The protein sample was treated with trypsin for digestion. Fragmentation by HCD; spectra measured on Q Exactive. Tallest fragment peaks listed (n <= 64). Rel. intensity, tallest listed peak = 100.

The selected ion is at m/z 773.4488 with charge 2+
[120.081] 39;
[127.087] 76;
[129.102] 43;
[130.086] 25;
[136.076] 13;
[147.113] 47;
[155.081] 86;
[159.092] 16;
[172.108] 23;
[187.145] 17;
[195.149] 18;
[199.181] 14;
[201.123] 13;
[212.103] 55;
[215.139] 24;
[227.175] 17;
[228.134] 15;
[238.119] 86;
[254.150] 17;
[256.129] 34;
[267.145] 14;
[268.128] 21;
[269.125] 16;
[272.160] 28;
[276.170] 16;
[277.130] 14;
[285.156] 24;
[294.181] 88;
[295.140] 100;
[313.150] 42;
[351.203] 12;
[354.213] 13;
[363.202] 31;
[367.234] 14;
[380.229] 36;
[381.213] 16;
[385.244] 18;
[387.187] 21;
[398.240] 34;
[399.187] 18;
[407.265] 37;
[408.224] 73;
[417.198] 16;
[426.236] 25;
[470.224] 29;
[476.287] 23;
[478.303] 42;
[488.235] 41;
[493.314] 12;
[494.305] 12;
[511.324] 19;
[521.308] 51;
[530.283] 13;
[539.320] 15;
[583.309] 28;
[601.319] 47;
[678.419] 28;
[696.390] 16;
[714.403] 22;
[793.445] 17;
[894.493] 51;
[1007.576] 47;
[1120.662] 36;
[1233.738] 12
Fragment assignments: 147.11: y1+, 294.18: y2+, 407.27: y3+, 478.30: y4+, 678.42: y6+, 793.45: y7+, 894.49: y8+, 1007.58: y9+, 1120.66: y10+, 1233.74: y11+, 155.08: b2+, 212.10: b3+, 313.15: b4+, 426.24: b5+, 539.32: b6+, 129.10: y1-H2O+, 130.09: y1-NH3+, 276.17: y2-H2O+, 295.14: b4-H2O+, 408.22: b5-H2O+, 521.31: b6-H2O+, 127.09: a2+, 285.16: a4+, 398.24: a5+, 511.32: a6+, 187.15: int. TL-CO, 199.18: int. LL-CO, 201.12: int. SL, 215.14: int. TL, 227.18: int. LL, 238.12: int. PGT-H2O, 254.15: int. GTL-H2O, 256.13: int. PGT, 272.16: int. GTL, 385.24: int. GTLL, 387.19: int. DSLA, 417.20: int. ITDS, 120.08: imm. F
Rank 1: GPGTLLITDSLAIFK
Assignment confidence: near certain
Modifications: none; Chemical formula: C72H120N16O21; Monoisotopic mass: 1544.8814 Da; Error: +1.1 ppm; Intensity explained: 73%; Cleavages seen: 12 of 14; Residues whose order the peaks leave open: G1-P2, S10-L11